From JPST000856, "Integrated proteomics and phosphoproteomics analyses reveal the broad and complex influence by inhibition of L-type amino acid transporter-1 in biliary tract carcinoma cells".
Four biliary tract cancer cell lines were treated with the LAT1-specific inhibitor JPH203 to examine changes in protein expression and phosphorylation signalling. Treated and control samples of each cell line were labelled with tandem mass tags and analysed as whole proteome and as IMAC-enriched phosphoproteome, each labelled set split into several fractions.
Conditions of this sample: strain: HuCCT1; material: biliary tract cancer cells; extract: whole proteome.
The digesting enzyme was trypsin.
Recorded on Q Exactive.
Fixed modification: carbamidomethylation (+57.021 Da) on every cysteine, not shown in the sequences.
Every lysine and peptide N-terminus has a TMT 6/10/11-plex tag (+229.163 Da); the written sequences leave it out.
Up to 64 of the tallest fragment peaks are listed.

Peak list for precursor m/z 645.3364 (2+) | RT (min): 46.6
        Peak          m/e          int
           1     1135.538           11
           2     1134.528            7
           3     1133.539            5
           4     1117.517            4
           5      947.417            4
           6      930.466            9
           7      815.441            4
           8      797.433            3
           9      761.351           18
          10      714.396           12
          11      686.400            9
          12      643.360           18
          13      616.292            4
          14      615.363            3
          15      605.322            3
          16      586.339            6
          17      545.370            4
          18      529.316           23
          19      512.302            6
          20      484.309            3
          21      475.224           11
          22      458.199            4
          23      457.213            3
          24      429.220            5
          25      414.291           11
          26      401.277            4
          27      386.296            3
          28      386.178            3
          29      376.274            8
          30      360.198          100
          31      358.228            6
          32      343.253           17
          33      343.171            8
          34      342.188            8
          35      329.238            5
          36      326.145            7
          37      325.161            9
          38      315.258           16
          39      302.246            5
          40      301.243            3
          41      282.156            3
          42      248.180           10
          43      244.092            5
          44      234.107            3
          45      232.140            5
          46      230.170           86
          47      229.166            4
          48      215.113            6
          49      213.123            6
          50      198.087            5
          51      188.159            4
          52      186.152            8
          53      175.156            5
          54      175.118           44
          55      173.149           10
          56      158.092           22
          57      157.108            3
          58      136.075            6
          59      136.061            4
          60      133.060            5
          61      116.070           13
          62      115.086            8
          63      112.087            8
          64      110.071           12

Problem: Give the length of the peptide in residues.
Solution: Residue count: 11.

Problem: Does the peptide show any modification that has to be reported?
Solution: Yes (deamidation on N8).

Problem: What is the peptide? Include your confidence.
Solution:
1) LADGGATN[+0.9840]QGR 99%

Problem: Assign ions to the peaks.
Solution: 112.087 (imm. R-17) | 157.108 (y1-18) | 158.092 (y1-17) | 175.118 (y1) | 215.113 (y2-17) | 230.170 (whole tag) | 232.140 (y2) | 244.092 (N[+0.9840]Q internal) | 315.258 (a1) | 342.188 (y3-18) | 343.171 (y3-17) | 343.253 (b1) | 360.198 (y3) | 386.296 (a2) | 414.291 (b2) | 457.213 (y4-18) | 458.199 (y4-17) | 475.224 (y4) | 529.316 (b3) | 586.339 (b4) | 615.363 (a5) | 643.360 (b5) | 686.400 (a6) | 714.396 (b6) | 761.351 (y8) | 797.433 (b7-18) | 815.441 (b7) | 930.466 (b8) | 947.417 (y10)

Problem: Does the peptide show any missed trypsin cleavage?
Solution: Zero missed sites.